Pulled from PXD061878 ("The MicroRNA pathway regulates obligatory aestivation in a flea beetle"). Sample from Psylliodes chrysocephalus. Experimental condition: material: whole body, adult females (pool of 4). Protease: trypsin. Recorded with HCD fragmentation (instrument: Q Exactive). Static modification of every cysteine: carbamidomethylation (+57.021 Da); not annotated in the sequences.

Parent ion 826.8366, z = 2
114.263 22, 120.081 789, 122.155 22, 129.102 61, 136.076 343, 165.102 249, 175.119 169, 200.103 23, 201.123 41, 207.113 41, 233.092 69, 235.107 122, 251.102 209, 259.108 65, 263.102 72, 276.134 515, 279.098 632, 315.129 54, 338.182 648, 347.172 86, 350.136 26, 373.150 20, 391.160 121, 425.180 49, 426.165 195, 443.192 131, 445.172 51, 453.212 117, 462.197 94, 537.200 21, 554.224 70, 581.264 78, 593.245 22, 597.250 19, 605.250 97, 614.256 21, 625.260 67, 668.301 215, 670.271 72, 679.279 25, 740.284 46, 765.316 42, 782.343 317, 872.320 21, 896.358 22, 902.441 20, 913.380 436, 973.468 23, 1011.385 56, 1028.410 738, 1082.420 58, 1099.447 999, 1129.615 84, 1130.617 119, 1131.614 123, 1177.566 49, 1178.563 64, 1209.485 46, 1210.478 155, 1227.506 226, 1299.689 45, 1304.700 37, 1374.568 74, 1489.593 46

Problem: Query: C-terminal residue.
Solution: The residue is arginine (R).

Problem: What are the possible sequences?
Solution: YDFQADMNSQDYR - secure

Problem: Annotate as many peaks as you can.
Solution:
* 1099.447 = y9
* 120.081 = imm F
* 1028.410 = y8
* 338.182 = y2
* 279.098 = b2
* 276.134 = int FQ
* 913.380 = y7
* 136.076 = imm Y
* 782.343 = y6
* 1227.506 = y10
* 668.301 = y5
* 251.102 = a2
* 426.165 = b3
* 175.119 = y1
* 1210.478 = y10-NH3
* 235.107 = int DF-CO
* 391.160 = int DFQ
* 453.212 = y3
* 605.250 = y10-H2O(2+)
* 462.197 = int DFQA
* 347.172 = int FQA
* 581.264 = y4
* 1374.568 = y11
* 263.102 = int DF
* 554.224 = b4
* 625.260 = b5
* 1082.420 = y9-NH3
* 1011.385 = y8-NH3
* 315.129 = int QAD
* 1489.593 = y12
* 1209.485 = y10-H2O
* 740.284 = b6
* 765.316 = y6-NH3
* 679.279 = y11-NH3(2+)
* 200.103 = int QA
* 896.358 = y7-NH3
* 537.200 = b4-NH3
* 614.256 = y10(2+)

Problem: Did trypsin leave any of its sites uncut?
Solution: None present.

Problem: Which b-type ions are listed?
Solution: b2, b3, b4, b5 and b6.